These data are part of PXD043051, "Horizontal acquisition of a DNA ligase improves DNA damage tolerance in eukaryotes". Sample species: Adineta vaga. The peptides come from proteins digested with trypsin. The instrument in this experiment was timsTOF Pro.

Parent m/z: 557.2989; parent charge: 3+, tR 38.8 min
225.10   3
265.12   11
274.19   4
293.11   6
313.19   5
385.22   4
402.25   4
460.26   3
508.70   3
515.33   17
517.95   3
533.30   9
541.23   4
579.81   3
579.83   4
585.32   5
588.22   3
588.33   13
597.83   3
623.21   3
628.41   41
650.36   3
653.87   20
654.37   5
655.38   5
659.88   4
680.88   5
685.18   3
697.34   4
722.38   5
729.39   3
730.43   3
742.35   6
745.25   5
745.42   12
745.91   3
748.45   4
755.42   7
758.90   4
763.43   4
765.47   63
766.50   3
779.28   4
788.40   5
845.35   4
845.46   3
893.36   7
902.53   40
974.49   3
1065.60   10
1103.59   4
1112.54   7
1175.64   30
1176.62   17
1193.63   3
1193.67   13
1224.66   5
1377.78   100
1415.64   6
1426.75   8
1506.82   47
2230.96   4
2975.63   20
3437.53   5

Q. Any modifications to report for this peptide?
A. Negative.

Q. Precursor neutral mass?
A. Computed: 1668.875 Da. Method: (m/z − 1.00728) × 3.

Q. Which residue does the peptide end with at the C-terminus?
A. Arginine, i.e. R.

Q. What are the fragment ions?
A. {"1377.78": "y(11)", "765.47": "y(6)", "1506.82": "y(12)", "628.41": "y(5)", "902.53": "y(7)", "653.87": "y(10)^2", "515.33": "y(4)", "1176.62": "y(9)-NH3", "1193.67": "y(9)", "265.12": "a(2)", "1065.60": "y(8)", "533.30": "y(8)^2", "293.11": "b(2)", "680.88": "y(11)-NH3^2", "313.19": "int AIQ", "385.22": "y(3)-NH3", "274.19": "y(2)", "748.45": "y(6)-NH3", "402.25": "y(3)"}

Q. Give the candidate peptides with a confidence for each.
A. YEAIQYHHLLQVR (confidence 99%)

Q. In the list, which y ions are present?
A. y2, y3, y4, y5, y6, y7, y8, y9, y10, y11 and y12.

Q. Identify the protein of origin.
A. Uncharacterized protein (XAT740_LOCUS18005, A0A814NN56, Adineta ricciae), residues 58 to 70.

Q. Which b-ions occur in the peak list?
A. b2.